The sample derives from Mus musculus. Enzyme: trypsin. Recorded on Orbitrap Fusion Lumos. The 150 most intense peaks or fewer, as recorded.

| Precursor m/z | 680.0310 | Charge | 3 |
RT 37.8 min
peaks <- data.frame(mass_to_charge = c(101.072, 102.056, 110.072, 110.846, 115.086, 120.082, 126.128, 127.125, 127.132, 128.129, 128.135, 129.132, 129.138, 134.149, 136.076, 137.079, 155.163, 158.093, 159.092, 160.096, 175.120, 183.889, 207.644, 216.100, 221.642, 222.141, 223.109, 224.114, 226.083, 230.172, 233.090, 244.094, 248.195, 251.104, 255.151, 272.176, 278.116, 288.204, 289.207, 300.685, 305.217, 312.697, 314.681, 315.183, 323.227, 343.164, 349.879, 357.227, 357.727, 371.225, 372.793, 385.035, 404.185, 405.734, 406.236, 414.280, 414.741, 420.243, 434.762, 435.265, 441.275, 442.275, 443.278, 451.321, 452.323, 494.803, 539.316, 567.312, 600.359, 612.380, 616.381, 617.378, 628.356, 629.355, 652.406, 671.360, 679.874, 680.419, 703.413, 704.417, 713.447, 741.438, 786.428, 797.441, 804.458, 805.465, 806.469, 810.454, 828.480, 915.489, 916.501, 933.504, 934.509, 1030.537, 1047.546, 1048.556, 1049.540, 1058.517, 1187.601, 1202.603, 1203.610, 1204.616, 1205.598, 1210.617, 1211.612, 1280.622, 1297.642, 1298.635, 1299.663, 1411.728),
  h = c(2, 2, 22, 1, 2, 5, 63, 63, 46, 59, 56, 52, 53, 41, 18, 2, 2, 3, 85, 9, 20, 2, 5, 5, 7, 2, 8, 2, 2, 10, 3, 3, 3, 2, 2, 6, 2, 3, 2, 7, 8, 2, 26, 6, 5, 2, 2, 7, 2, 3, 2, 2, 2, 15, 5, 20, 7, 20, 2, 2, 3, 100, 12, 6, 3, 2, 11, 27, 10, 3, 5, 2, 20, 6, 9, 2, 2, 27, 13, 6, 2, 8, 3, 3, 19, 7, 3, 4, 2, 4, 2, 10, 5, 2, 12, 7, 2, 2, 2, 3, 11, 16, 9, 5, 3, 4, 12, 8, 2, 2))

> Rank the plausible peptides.
[+304.2071]-HWISYNETSSQLLR (prob. 99%)

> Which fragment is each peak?
101.072 is Q immonium; 102.056 is E immonium; 110.072 is H immonium; 126.128 is reporter; 127.125 is reporter; 127.132 is reporter; 128.129 is reporter; 128.135 is reporter; 129.132 is reporter; 129.138 is reporter; 134.149 is reporter; 136.076 is Y immonium; 137.079 is Y immonium M+1; 158.093 is y1-NH3; 159.092 is W immonium; 160.096 is W immonium M+1; 175.120 is y1; 216.100 is int SQ; 221.642 is b1++; 222.141 is b1++ M+1; 223.109 is int SY-CO; 224.114 is int SY-CO M+1; 226.083 is int NE-H2O; 244.094 is int NE; 251.104 is int SY; 278.116 is int YN; 288.204 is y2; 305.217 is intact tag; 314.681 is b2++; 315.183 is b2++ M+1; 371.225 is b3++; 405.734 is b4-H2O++; 406.236 is b4-H2O++ M+1; 414.280 is a1; 414.741 is b4++; 442.275 is b1; 443.278 is b1 M+1; 600.359 is a2; 616.381 is y5; 628.356 is b2; 629.355 is b2 M+1; 703.413 is y6; 704.417 is y6 M+1; 713.447 is a3; 741.438 is b3; 804.458 is y7; 805.465 is y7 M+1; 806.469 is y7 M+2; 810.454 is b4-H2O; 828.480 is b4; 915.489 is y8-H2O; 933.504 is y8; 934.509 is y8 M+1; 1030.537 is y9-NH3; 1047.546 is y9; 1048.556 is y9 M+1; 1210.617 is y10; 1211.612 is y10 M+1; 1280.622 is y11-NH3; 1297.642 is y11; 1298.635 is y11 M+1

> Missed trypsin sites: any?
Zero.

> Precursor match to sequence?
The expected m/z is 680.0274, making the error +5.3 ppm.